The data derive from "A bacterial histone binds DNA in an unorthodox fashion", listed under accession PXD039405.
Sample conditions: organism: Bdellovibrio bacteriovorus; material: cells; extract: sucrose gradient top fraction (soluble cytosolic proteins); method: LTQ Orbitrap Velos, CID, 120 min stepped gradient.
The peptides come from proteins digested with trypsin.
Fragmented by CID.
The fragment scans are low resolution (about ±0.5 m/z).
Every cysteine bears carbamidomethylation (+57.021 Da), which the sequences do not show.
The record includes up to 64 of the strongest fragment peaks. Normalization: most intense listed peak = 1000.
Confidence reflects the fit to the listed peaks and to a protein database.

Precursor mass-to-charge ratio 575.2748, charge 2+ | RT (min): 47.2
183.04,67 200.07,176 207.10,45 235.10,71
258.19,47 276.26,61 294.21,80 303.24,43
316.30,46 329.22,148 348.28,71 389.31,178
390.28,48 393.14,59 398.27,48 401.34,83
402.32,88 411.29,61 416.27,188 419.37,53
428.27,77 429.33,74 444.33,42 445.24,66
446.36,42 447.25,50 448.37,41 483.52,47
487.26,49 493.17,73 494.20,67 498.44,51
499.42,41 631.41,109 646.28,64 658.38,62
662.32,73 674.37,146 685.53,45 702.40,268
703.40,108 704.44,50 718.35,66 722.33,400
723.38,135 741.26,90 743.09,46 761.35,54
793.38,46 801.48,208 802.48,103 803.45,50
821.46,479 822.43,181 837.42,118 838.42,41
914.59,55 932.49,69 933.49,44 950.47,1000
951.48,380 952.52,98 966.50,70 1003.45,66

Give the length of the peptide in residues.
The peptide has 10 residues.

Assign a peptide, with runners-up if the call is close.
AQEVM(ox)ADLEK (confidence 99%)

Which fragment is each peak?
[(276.26, "y2"), (389.31, "y3"), (722.33, "y6"), (821.46, "y7"), (950.47, "y8"), (200.07, "b2"), (329.22, "b3"), (428.27, "b4"), (646.28, "b6"), (761.35, "b7"), (1003.45, "b9"), (258.19, "y2-H2O"), (487.26, "y4-NH3"), (402.32, "y7-H2O^2"), (932.49, "y8-H2O"), (183.04, "b2-NH3"), (390.28, "y3+i"), (723.38, "y6+i"), (822.43, "y7+i"), (951.48, "y8+i")]

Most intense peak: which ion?
That peak, m/z 950.47, is y8: the last 8 residues (EVMADLEK), charge 1+.

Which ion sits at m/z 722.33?
Peak m/z 722.33 -> y6: the last 6 residues (MADLEK), charge 1+.

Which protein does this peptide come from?
tRNA 2-selenouridine synthase (selU, Q6MK43, Bdellovibrio bacteriovorus), residues 312 to 321.